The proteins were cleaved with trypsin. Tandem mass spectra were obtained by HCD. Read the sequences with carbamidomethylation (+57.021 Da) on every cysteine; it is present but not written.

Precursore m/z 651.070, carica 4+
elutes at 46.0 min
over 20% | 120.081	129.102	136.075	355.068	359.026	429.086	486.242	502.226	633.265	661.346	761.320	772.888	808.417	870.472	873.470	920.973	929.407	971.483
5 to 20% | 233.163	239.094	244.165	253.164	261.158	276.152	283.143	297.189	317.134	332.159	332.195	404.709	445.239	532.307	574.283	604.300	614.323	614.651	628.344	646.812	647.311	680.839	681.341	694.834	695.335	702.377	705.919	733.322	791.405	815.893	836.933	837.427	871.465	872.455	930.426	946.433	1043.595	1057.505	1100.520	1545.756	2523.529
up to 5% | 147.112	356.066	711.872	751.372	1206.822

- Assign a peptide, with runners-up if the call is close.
  RDETMQPAKPSFLEYFEQKEK
Reliability: very strong, 99%

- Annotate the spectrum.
  immonium F at 120.08, y1-H2O at 129.10, immonium Y at 136.08, y1 at 147.11, FL-CO internal at 233.16, FL internal at 261.16, y2 at 276.15, PAK internal at 297.19, b5++ at 317.13, PSF internal at 332.16, y6++ at 404.71, PSFL internal at 445.24, y7++ at 486.24, b4 at 502.23, y4 at 532.31, PSFLE internal at 574.28, y15+++ at 614.32, PAKPSF internal at 628.34, b5 at 633.27, precursor-NH3++++ at 646.81, y5 at 661.35, y10++ at 680.84, y10++ isotope at 681.34, b12++ at 694.83, a6 at 733.32, b13++ at 751.37, b6 at 761.32, y12++ at 772.89, y6 at 808.42, b14++ at 815.89, y13++ at 836.93, y14++ at 872.46, y15++ at 920.97, b8 at 929.41, y7 at 971.48, b9 at 1057.51, y8 at 1100.52

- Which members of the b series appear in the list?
  b4, b5, b6, b8, b9, b12, b13 and b14.

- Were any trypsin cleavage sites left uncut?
  n = 2; after R1 and K19.

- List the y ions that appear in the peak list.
  y1, y2, y4, y5, y6, y7, y8, y10, y12, y13, y14 and y15.